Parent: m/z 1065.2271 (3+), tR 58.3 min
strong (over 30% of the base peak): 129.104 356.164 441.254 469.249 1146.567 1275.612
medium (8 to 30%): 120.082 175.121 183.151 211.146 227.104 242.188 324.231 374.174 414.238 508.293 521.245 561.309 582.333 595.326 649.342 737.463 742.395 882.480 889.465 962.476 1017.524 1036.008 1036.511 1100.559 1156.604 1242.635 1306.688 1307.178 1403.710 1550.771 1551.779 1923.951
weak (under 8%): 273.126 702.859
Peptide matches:
* [Gln->pyro-Glu]-QFPLLKGDIKFPEFFKEEQFFSSVFR	very high
Monoisotopic mass: 3192.6324 Da
Mass error: +8.5 ppm
Explained intensity: 86%
Bonds covered: 17 of 25
Species: Homo sapiens
Precursor neutral mass: 3192.659 Da
Residues whose order the peaks leave open: Q1-P3, G7-D8, I9-K10, P12-F14, S23-F25
Ions assigned: 120.082 (imm. F) | 175.121 (y1) | 183.151 (int(PL-28)) | 211.146 (int(PL)) | 227.104 (int(PE)) | 242.188 (int(LK)) | 324.231 (int(PLL)) | 356.164 (b3) | 374.174 (int(FPE)) | 414.238 (int(LKGD)) | 441.254 (a4) | 469.249 (b4) | 508.293 (y4) | 521.245 (int(FPEF)) | 582.333 (b5) | 595.326 (y5) | 649.342 (int(PEFFK)) | 742.395 (y6) | 882.480 (b8) | 889.465 (y7) | 962.476 (y15^2) | 1017.524 (y8) | 1036.008 (y16^2) | 1036.511 (y16^2 iso1) | 1146.567 (y9) | 1156.604 (y18^2) | 1242.635 (y20^2) | 1275.612 (y10) | 1403.710 (y11) | 1550.771 (y12) | 1551.779 (y12 iso1) | 1923.951 (y15)

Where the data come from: Source species: Homo sapiens. Proteolysis was carried out with trypsin. Fragmentation type: HCD.